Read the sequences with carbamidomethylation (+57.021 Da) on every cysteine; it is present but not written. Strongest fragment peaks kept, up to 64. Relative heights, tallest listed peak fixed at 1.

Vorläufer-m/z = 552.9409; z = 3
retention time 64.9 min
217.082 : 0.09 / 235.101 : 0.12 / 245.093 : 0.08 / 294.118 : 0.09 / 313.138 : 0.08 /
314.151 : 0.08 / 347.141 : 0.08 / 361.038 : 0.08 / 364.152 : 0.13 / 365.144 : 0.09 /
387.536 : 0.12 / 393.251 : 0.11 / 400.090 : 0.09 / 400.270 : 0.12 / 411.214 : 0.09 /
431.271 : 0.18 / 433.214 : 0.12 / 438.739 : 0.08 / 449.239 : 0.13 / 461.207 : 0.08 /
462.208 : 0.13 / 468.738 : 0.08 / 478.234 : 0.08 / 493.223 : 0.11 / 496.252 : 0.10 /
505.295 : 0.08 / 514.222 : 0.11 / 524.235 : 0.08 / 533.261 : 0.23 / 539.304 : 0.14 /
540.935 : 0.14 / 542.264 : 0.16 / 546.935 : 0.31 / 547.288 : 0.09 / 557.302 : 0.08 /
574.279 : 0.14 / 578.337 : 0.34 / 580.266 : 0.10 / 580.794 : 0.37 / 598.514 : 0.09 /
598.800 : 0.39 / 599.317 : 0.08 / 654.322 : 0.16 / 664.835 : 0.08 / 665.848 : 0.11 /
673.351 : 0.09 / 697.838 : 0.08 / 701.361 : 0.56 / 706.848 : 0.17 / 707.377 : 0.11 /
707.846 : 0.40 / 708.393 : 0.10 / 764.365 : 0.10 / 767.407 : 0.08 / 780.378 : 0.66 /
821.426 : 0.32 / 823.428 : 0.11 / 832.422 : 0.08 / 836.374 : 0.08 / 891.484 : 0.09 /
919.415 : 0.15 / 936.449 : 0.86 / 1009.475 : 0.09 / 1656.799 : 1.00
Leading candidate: PFSELFDNEFKQR [near certain]
Mods: none
Monoisotopic mass: 1655.7944 Da
Precursor error: +3.9 ppm
Bonds covered: 9 of 12
Measured neutral mass: 1655.801 Da
Peak annotations:
217.082 : 0.09 internal SE / 235.101 : 0.12 unassigned / 245.093 : 0.08 unassigned / 294.118 : 0.09 unassigned / 313.138 : 0.08 unassigned /
314.151 : 0.08 b3-18 / 347.141 : 0.08 unassigned / 361.038 : 0.08 unassigned / 364.152 : 0.13 internal FSE / 365.144 : 0.09 unassigned /
387.536 : 0.12 unassigned / 393.251 : 0.11 unassigned / 400.090 : 0.09 unassigned / 400.270 : 0.12 unassigned / 411.214 : 0.09 y6^2 /
431.271 : 0.18 y3 / 433.214 : 0.12 unassigned / 438.739 : 0.08 unassigned / 449.239 : 0.13 unassigned / 461.207 : 0.08 b4 /
462.208 : 0.13 unassigned / 468.738 : 0.08 y7^2 / 478.234 : 0.08 unassigned / 493.223 : 0.11 unassigned / 496.252 : 0.10 unassigned /
505.295 : 0.08 unassigned / 514.222 : 0.11 unassigned / 524.235 : 0.08 unassigned / 533.261 : 0.23 y8-18^2 / 539.304 : 0.14 unassigned /
540.935 : 0.14 unassigned / 542.264 : 0.16 y8^2 / 546.935 : 0.31 precursor-18^3 / 547.288 : 0.09 unassigned / 557.302 : 0.08 unassigned /
574.279 : 0.14 b5 / 578.337 : 0.34 y4 / 580.266 : 0.10 unassigned / 580.794 : 0.37 unassigned / 598.514 : 0.09 unassigned /
598.800 : 0.39 y9^2 / 599.317 : 0.08 unassigned / 654.322 : 0.16 y10-18^2 / 664.835 : 0.08 unassigned / 665.848 : 0.11 unassigned /
673.351 : 0.09 unassigned / 697.838 : 0.08 y11-18^2 / 701.361 : 0.56 unassigned / 706.848 : 0.17 y11^2 / 707.377 : 0.11 y5 /
707.846 : 0.40 unassigned / 708.393 : 0.10 unassigned / 764.365 : 0.10 unassigned / 767.407 : 0.08 unassigned / 780.378 : 0.66 y12^2 /
821.426 : 0.32 y6 / 823.428 : 0.11 unassigned / 832.422 : 0.08 unassigned / 836.374 : 0.08 b7 / 891.484 : 0.09 unassigned /
919.415 : 0.15 y7-17 / 936.449 : 0.86 y7 / 1009.475 : 0.09 unassigned / 1656.799 : 1.00 precursor

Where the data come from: The sample derives from Flavobacterium johnsoniae. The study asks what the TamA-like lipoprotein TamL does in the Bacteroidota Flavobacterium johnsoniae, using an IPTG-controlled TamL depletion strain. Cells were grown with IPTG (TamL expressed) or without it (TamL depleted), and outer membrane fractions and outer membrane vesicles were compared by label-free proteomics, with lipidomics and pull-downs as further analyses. Sample details: medium: CYE medium. The protease used was trypsin. Run on timsTOF Pro.